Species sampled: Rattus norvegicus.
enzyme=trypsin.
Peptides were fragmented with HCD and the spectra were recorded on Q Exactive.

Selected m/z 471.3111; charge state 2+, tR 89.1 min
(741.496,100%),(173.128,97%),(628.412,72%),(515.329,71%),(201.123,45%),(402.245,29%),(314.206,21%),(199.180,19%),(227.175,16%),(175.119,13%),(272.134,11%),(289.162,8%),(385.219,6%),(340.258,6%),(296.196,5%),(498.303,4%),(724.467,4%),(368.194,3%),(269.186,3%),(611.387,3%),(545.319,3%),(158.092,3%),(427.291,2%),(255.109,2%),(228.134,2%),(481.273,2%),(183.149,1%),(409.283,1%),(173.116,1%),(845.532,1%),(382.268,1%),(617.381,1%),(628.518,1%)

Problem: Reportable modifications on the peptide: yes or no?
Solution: No.

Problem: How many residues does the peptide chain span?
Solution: 8 residues in total.

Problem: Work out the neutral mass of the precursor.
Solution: With 1.00728 as the proton mass, (m/z − 1.00728) × 2 = 940.608 Da.

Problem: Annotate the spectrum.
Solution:
- y1-NH3, 158.092
- a2, 173.128
- y1, 175.119
- int(IL-CO), 199.180
- b2, 201.123
- int(IL), 227.175
- int(LN), 228.134
- y2-NH3, 272.134
- y2, 289.162
- b3-H2O, 296.196
- b3, 314.206
- int(ILL), 340.258
- y3-NH3, 385.219
- y3, 402.245
- b4-H2O, 409.283
- b4, 427.291
- y4-NH3, 498.303
- y4, 515.329
- y5-NH3, 611.387
- y5, 628.412
- y6-NH3, 724.467
- y6, 741.496

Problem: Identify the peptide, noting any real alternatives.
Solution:
- SILLLLNR (prob. 0.99)

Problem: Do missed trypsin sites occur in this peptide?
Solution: None.

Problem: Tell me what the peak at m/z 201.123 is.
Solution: The annotation at m/z 201.123 is b2, which stands for the first 2 residues (SI), charge 1+.

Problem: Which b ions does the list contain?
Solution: b2, b3 and b4.